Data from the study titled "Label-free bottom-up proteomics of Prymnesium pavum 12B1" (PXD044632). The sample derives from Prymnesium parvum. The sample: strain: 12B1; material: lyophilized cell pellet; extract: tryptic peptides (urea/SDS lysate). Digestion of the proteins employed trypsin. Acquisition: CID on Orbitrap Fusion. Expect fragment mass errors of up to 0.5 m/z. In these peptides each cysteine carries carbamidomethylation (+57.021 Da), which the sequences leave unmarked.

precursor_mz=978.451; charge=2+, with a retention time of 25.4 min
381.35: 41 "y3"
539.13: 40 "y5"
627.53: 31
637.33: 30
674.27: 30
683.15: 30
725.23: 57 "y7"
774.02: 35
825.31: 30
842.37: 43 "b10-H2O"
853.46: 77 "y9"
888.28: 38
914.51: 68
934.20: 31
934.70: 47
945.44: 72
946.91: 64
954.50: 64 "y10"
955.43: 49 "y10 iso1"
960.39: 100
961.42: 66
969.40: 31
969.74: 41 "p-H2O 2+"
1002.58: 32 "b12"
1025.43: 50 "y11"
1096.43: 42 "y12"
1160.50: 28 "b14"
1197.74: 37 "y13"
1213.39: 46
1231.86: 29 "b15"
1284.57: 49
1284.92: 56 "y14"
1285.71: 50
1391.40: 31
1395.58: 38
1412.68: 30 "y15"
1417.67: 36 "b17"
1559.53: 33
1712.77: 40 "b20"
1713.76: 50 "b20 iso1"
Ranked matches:
1. SAAGGAEQSTAATGAADSAHPK, 99%
Chemical formula: C78H126N26O33
Explained intensity: 47%
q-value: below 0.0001
Protein's organism: Prymnesium parvum
Measured neutral mass: 1954.887 Da
Order not shown by the fragments: S1-E7, A16-D17, S18-A19, P21-K22